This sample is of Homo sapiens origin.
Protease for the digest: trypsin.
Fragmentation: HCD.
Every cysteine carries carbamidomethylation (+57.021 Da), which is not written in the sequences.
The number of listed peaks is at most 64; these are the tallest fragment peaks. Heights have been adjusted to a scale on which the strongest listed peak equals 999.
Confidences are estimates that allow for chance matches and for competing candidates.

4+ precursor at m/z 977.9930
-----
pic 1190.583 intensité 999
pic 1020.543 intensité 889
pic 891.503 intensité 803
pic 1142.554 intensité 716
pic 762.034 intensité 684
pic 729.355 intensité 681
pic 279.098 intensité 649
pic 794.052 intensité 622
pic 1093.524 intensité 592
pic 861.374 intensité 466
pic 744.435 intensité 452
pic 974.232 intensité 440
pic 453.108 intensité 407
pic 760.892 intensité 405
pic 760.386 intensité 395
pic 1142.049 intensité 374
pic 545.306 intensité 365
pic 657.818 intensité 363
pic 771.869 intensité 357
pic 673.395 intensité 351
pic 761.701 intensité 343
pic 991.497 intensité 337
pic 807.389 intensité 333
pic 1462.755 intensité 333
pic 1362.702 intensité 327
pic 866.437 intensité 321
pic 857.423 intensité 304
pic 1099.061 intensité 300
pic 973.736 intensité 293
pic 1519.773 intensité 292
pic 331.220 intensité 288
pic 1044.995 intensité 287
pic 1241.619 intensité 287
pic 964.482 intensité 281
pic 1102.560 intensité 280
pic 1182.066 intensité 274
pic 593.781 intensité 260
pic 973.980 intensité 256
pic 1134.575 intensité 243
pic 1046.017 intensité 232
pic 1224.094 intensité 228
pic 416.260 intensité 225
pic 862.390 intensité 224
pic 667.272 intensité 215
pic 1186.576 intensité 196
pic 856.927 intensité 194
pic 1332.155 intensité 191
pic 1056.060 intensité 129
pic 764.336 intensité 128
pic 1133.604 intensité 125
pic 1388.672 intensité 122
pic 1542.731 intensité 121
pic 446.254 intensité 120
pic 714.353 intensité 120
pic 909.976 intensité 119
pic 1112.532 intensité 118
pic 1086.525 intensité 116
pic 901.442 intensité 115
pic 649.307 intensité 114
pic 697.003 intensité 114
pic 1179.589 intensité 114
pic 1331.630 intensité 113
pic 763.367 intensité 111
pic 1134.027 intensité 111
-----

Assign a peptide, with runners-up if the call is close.
MNKGERLNQDQLDAVSKYQEVTNNLEFAKELQR (almost certain)

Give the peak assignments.
y3+ = 416.26 | y4+ = 545.31 | y5+ = 673.40 | y6+ = 744.44 | y7+ = 891.50 | y7++ = 446.25 | y8+ = 1020.54 | y12+ = 1462.76 | y15++ = 909.98 | y16++ = 991.50 | y18++ = 1099.06 | y21++ = 1241.62 | b10+ = 1186.58 | b10++ = 593.78 | b11++ = 657.82 | b12++ = 714.35 | b13+ = 1542.73 | b13++ = 771.87 | b14++ = 807.39 | b15++ = 856.93 | b17++ = 964.48 | b18++ = 1046.02 | b21++ = 1224.09 | b23++ = 1331.63 | b24++ = 1388.67 | y15-NH3++ = 901.44 | b11-NH3++ = 649.31 | b13-NH3++ = 763.37 | precursor-NH3++++ = 973.74 | b15++ 13C = 857.42 | precursor-NH3++++ 13C = 973.98 | precursor-NH3++++ 13C2 = 974.23

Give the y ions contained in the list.
y3, y4, y5, y6, y7, y8, y12, y15, y16, y18 and y21.

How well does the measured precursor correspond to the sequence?
Calculation gives m/z 977.9944, hence an error of -1.5 ppm.

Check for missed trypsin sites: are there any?
The peptide has 4, after K3, R6, K17 and K29.